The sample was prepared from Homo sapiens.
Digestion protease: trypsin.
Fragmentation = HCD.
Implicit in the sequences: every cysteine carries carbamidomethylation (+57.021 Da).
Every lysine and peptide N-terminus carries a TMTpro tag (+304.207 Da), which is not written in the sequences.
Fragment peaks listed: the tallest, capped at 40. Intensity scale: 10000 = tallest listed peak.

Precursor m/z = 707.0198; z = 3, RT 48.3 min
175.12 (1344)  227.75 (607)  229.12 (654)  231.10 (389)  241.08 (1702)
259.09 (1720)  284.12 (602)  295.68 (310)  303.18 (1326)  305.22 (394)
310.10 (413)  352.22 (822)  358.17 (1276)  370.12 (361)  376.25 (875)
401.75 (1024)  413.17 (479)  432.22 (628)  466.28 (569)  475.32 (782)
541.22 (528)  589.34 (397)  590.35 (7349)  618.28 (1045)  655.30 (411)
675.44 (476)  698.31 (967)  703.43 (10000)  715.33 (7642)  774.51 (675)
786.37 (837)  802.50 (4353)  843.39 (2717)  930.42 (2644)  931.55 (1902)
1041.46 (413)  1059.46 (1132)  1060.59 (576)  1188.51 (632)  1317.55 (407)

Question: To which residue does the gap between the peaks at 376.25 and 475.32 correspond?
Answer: A difference of 99.07 is observed; it matches valine (V), residue mass 99.07.

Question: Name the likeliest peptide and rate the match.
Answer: AVDLVEEESGAPGEEQR
Reliability: 99%
Also possible: nothing close

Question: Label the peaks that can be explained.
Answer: y_1 at 175.12, internal DL at 229.12, internal EE-28 at 231.10, internal EE-18 at 241.08, internal EE at 259.09, internal PGE at 284.12, y_2 at 303.18, intact tag at 305.22, y_6(2+) at 358.17, b_1 at 376.25, internal PGEE at 413.17, y_3 at 432.22, b_2 at 475.32, internal PGEEQ at 541.22, b_3 at 590.35, y_5 at 618.28, a_4 at 675.44, y_6-17 at 698.31, b_4 at 703.43, y_6 at 715.33, a_5 at 774.51, y_7 at 786.37, b_5 at 802.50, y_8 at 843.39, y_9 at 930.42, b_6 at 931.55, y_10-18 at 1041.46, y_10 at 1059.46, b_7 at 1060.59, y_11 at 1188.51, y_12 at 1317.55

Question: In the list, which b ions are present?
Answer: b1, b2, b3, b4, b5, b6 and b7.

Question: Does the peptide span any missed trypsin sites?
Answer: No site was missed.

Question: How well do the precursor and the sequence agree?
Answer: Since the calculated m/z is 707.0207, the error works out to -1.2 ppm.

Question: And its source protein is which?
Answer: Pre-mRNA-splicing factor ATP-dependent RNA helicase DHX16 (DHX16, O60231), residues 311 to 327.